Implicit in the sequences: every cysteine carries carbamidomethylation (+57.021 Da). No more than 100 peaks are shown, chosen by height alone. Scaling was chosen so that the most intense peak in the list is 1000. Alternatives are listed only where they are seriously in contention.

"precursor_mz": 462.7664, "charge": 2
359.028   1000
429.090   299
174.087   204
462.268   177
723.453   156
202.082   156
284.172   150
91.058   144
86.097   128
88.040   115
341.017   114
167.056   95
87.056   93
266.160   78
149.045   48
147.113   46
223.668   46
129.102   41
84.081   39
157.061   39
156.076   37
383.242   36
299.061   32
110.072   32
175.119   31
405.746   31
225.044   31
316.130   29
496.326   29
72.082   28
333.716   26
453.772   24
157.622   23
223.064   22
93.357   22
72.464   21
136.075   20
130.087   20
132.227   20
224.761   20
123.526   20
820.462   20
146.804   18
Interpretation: NSGGLLVHK
P(correct): 99%
Competing matches: none
PTMs: none; Calculated monoisotopic mass: 923.5189 Da; Mass error: -0.7 ppm; Intensity explained: 35%; Bonds covered: 8 of 8; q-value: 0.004; Observed mass: 923.518 Da; Order not fixed by the main ion series: none
Fragment assignments:
174.087: a2
723.453: y7
202.082: b2
284.172: y2
86.097: immonium L/I
87.056: a1
266.160: y2-H2O
147.113: y1
129.102: y1-H2O
84.081: immonium K-NH3
383.242: y3
110.072: immonium H
405.746: y8^2+
316.130: b4
496.326: y4
72.082: immonium V
333.716: y6^2+
130.087: y1-NH3

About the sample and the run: The biological source of the sample is Verticillium dahliae JR2. Conditions of this sample: strain: JR2; material: mycelium; medium: simulated xylem medium; time: 2 days; extract: GFP pull-down eluate. Proteins were digested with trypsin. Measured on Q Exactive HF. These are deconvoluted peaks, so an ion of higher charge, the precursor included, can appear at its 1+ m/z.